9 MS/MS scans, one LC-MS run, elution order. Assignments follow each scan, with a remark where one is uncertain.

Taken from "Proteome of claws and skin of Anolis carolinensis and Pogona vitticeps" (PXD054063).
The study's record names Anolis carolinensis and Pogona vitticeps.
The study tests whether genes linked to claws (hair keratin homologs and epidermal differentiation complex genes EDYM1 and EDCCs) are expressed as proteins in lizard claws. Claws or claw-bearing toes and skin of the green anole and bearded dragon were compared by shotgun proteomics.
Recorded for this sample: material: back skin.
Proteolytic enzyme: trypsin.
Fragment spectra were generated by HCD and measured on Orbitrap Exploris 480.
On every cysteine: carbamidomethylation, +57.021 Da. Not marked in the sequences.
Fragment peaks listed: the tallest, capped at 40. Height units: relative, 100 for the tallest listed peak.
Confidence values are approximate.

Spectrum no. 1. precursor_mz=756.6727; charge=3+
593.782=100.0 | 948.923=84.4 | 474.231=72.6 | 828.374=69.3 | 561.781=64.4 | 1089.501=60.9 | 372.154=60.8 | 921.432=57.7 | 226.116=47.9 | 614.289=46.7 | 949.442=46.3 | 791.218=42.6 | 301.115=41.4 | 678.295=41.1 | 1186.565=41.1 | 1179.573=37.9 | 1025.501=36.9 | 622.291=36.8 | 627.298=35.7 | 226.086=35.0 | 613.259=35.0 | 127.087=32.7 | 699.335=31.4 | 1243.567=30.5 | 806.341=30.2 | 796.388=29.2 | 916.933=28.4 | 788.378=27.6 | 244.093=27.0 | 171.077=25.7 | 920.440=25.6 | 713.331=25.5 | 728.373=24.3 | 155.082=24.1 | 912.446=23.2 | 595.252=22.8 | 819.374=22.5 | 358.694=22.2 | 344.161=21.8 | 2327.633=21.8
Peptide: GDAGAP[+15.9949]GAP[+15.9949]GNQGPP[+15.9949]GLQGM[+15.9949]P[+15.9949]GER
Confidence: possible, 40%
Next best: another sequence or form (possible, 60%)
Neutral mass: 2266.996 Da
Identified fragments: 474.23 y4 | 678.30 y6 | 806.34 y7 | 1089.50 y10 | 1186.57 y11 | 593.78 y11(2+) | 1243.57 y12 | 622.29 y12(2+) | 828.37 y16(2+) | 948.92 y19(2+) | 244.09 b3 | 301.12 b4 | 372.15 b5 | 613.26 b8 | 344.16 y3-NH3 | 614.29 y6-CH4SO | 1025.50 y10-CH4SO | 561.78 y11-CH4SO(2+) | 1179.57 y12-CH4SO | 819.37 y16-H2O(2+) | 916.93 y19-CH4SO(2+) | 226.09 b3-H2O | 595.25 b8-H2O | 127.09 internal GP-CO | 155.08 internal GP | 171.08 internal P[+15.9949]G

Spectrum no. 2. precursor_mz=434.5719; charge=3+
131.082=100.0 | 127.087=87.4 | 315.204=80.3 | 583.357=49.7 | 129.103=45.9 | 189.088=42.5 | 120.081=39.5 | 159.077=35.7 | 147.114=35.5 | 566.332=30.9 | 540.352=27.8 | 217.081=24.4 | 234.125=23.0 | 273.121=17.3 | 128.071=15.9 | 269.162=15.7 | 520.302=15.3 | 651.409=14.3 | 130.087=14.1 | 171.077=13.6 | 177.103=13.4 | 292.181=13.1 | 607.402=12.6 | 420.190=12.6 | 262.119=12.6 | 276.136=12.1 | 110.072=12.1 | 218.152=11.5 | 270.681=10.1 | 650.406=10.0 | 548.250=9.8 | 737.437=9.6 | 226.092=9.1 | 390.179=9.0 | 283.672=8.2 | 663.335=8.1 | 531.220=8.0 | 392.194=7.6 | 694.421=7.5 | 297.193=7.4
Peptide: SNNFQKPK[+43.0058]PAK
Confidence: unlikely, 35%
Next best: another sequence or form (likely, 65%)
Neutral mass: 1300.694 Da
Identified fragments: 147.11 y1 | 218.15 y2 | 315.20 y3 | 583.36 y5 | 292.18 y5(2+) | 129.10 y1-H2O | 130.09 y1-NH3 | 297.19 y3-H2O | 566.33 y5-NH3 | 283.67 y5-NH3(2+) | 694.42 y6-NH3 | 390.18 internal NFQ | 120.08 immonium F

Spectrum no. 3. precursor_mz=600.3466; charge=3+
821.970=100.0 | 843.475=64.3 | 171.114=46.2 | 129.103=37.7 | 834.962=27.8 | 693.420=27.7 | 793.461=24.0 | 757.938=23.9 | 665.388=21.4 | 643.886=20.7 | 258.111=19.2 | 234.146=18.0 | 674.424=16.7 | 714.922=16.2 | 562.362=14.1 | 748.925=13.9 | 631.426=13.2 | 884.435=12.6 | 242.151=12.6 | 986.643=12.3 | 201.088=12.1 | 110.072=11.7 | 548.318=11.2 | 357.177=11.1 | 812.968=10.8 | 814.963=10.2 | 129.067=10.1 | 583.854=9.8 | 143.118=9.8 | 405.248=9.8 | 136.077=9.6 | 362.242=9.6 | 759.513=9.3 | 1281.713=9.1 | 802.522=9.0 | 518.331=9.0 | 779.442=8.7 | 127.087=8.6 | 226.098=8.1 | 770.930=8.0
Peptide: IGAEVYHNLKGVIK[+43.0058]SK
Confidence: probable, 85%
Next best: another sequence or form (unlikely, 15%)
Modifications: carbamylation on K14
Precursor error: +4.4 ppm
Intensity explained: 58%
Cleavages seen: 12 of 15
Taxon: Pogona vitticeps
Neutral mass: 1798.018 Da
Identified fragments: 234.15 y2 | 405.25 y3 | 518.33 y4 | 674.42 y6 | 802.52 y7 | 583.85 y10(2+) | 665.39 y11(2+) | 714.92 y12(2+) | 779.44 y13(2+) | 814.96 y14(2+) | 843.48 y15(2+) | 171.11 b2 | 242.15 b3 | 884.44 b8 | 1281.71 b12 | 129.10 y1-H2O | 770.93 y13-NH3(2+) | 834.96 y15-NH3(2+) | 143.12 a2 | 129.07 internal GA | 201.09 internal AE | 258.11 internal GAE | 357.18 internal GAEV | 110.07 immonium H | 136.08 immonium Y

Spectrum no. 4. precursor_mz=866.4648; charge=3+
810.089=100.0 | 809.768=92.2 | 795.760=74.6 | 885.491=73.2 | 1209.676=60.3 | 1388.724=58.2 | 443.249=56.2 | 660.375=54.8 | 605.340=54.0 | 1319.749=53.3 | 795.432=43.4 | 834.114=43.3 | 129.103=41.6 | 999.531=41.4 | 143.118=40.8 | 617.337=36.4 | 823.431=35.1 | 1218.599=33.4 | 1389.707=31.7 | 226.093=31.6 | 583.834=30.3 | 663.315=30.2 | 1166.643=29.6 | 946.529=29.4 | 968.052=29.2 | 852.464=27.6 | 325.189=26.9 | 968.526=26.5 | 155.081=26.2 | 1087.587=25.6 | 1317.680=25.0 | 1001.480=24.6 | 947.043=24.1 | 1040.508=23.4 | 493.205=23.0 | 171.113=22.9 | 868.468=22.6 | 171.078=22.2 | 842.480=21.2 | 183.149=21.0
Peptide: VAPEEHPTLLTEAPLNPK[+43.0058]ANREK
Confidence: possible, 40%
Next best: another sequence or form (possible, 60%)
Neutral mass: 2596.373 Da
Identified fragments: 617.34 y5 | 885.49 y7 | 443.25 y7(2+) | 999.53 y8 | 1209.68 y10 | 605.34 y10(2+) | 968.05 y17(2+) | 171.11 b2 | 663.32 b6 | 1087.59 b10 | 1317.68 b12 | 1388.72 b13 | 129.10 y1-H2O | 868.47 y7-NH3 | 143.12 a2 | 325.19 internal PLN | 493.21 internal PEEH

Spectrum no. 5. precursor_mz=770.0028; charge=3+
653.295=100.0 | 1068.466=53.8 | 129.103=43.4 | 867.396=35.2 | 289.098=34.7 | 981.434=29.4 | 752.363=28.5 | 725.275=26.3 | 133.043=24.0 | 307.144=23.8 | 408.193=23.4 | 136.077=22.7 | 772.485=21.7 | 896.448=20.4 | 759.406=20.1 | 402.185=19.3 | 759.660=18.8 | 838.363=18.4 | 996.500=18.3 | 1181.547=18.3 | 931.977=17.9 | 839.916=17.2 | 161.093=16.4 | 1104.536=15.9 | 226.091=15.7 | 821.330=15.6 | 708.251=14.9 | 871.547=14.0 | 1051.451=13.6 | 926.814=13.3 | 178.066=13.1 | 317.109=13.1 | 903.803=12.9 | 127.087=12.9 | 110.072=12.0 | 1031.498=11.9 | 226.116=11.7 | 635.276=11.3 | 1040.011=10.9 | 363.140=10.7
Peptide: TSDSGNYICQLSNDVGSTTCK selected as M+1
Confidence: probable, 90%
Next best: TSDSGNYICQISNDVGSTTCK selected as M+1 (unlikely, 5%)
Modifications: only the fixed ones
Intensity explained: 67%
Cleavages seen: 10 of 20
Neutral mass: 2306.987 Da (M+1 peak)
Identified fragments under the best match: 307.14 y2 | 408.19 y3 | 653.30 y6 | 752.36 y7 | 867.40 y8 | 981.43 y9 | 1068.47 y10 | 1181.55 y11 | 725.28 b7 | 838.36 b8 | 129.10 y1-H2O | 635.28 y6-H2O | 1051.45 y10-NH3 | 708.25 b7-NH3 | 821.33 b8-NH3 | 161.09 a2 | 289.10 internal CQ | 317.11 internal SND | 402.19 internal ICQ | 133.04 immonium C(cam) | 136.08 immonium Y

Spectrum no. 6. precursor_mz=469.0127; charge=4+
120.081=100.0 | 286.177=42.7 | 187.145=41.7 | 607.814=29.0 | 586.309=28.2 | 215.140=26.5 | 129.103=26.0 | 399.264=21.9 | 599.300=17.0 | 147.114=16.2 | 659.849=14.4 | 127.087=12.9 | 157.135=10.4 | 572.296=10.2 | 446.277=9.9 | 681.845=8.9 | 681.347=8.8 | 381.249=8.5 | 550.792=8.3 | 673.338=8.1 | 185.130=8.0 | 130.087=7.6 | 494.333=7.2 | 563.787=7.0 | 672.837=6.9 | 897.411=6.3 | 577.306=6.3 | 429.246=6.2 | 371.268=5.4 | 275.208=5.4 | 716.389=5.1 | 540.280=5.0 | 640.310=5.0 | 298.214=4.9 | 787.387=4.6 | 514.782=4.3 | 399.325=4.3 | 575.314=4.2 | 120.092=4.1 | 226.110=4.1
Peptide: TLALLFADRPAEEGAK[+43.0058]K
Confidence: likely, 75%
Next best: another sequence or form (unlikely, 25%)
Neutral mass: 1872.022 Da
Identified fragments: 147.11 y1 | 446.28 y4 | 575.31 y5 | 514.78 y9(2+) | 572.30 y10(2+) | 607.81 y11(2+) | 681.35 y12(2+) | 215.14 b2 | 286.18 b3 | 399.26 b4 | 129.10 y1-H2O | 130.09 y1-NH3 | 429.25 y4-NH3 | 563.79 y10-NH3(2+) | 599.30 y11-NH3(2+) | 672.84 y12-NH3(2+) | 381.25 b4-H2O | 494.33 b5-H2O | 187.15 a2 | 371.27 a4 | 157.14 internal LA-CO | 185.13 internal LA | 298.21 internal LAL | 120.08 immonium F | 673.34 y12-NH3(2+) 13C | 681.85 y12(2+) 13C

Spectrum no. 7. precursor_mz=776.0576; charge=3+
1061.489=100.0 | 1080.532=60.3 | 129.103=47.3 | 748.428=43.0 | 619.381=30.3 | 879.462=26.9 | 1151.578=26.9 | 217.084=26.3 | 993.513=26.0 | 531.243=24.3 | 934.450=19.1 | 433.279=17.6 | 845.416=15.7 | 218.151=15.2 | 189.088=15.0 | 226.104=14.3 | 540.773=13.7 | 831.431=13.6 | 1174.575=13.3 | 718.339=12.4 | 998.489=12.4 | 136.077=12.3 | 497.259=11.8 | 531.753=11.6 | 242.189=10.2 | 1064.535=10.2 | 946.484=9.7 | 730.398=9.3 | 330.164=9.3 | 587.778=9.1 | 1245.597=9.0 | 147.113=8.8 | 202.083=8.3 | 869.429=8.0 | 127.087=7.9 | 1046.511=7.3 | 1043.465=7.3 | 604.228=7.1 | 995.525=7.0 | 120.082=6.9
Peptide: SELKMEIDDLASNMESVSKAK selected as M+1
Confidence: confident, 99%
Modifications: none
Intensity explained: 85%
Cleavages seen: 15 of 20
Neutral mass: 2325.151 Da (M+1 peak)
Identified fragments: 147.11 y1 | 218.15 y2 | 433.28 y4 | 619.38 y6 | 748.43 y7 | 879.46 y8 | 993.51 y9 | 497.26 y9(2+) | 1080.53 y10 | 540.77 y10(2+) | 1151.58 y11 | 934.45 y17(2+) | 998.49 y18(2+) | 217.08 b2 | 330.16 b3 | 718.34 b6 | 831.43 b7 | 1061.49 b9 | 531.24 b9(2+) | 1174.58 b10 | 587.78 b10(2+) | 1245.60 b11 | 129.10 y1-H2O | 730.40 y7-H2O | 1046.51 y19-NH3(2+) | 1043.47 b9-H2O | 189.09 a2 | 202.08 internal SN | 242.19 internal LK

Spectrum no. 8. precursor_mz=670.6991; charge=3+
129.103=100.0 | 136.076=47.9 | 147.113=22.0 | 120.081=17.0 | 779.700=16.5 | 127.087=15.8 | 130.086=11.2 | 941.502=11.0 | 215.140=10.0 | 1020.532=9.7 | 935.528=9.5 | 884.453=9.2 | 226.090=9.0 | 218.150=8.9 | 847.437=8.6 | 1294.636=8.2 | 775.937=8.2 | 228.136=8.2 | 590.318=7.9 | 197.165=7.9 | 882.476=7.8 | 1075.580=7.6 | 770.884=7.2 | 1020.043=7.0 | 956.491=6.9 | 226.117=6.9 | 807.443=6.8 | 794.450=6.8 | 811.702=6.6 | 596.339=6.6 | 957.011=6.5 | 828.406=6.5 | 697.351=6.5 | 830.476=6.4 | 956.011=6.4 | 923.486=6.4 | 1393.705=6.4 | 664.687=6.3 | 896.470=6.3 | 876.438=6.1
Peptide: KLLNFVDDESFIRDVAK selected as M+1
Confidence: confident, 99%
Modifications: none
Intensity explained: 48%
Cleavages seen: 8 of 16
Taxon: Pogona vitticeps
Neutral mass: 2009.075 Da (M+1 peak)
Identified fragments: 147.11 y1 | 218.15 y2 | 935.53 y8 | 1294.64 y11 | 1393.71 y12 | 697.35 y12(2+) | 770.88 y13(2+) | 884.45 y15(2+) | 830.48 b7 | 896.47 b15(2+) | 129.10 y1-H2O | 130.09 y1-NH3 | 923.49 b16-NH3(2+) | 664.69 p-NH3(3+) | 120.08 immonium F

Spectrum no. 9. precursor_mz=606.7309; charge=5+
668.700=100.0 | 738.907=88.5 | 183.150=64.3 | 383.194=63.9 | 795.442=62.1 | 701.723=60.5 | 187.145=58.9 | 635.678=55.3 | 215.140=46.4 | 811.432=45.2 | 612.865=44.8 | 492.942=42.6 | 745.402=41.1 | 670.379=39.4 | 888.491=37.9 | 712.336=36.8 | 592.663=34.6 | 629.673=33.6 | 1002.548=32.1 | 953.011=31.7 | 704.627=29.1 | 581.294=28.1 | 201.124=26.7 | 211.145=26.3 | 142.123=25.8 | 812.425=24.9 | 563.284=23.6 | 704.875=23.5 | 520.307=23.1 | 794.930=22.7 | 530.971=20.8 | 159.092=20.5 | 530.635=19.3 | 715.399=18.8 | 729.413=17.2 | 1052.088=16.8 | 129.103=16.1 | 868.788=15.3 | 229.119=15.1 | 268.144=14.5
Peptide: LTPIGDPTMVVEWLHDGKPLEAANRLR selected as M+1
Confidence: confident, 99%
Modifications: none
Intensity explained: 76%
Cleavages seen: 13 of 26
Taxon: Pogona vitticeps
Neutral mass: 3028.618 Da (M+1 peak)
Identified fragments: 520.31 y9(2+) | 612.87 y11(2+) | 670.38 y12(2+) | 738.91 y13(2+) | 492.94 y13(3+) | 530.64 y14(3+) | 888.49 y15(2+) | 592.66 y15(3+) | 953.01 y16(2+) | 635.68 y16(3+) | 1002.55 y17(2+) | 668.70 y17(3+) | 1052.09 y18(2+) | 701.72 y18(3+) | 745.40 y19(3+) | 811.43 y21(3+) | 868.79 y23(3+) | 215.14 b2 | 187.15 a2 | 183.15 internal PI-CO | 201.12 internal VE-CO | 211.15 internal PI | 229.12 internal VE | 383.19 internal PIGD | 581.29 internal PIGDPT | 159.09 immonium W | 530.97 y14(3+) 13C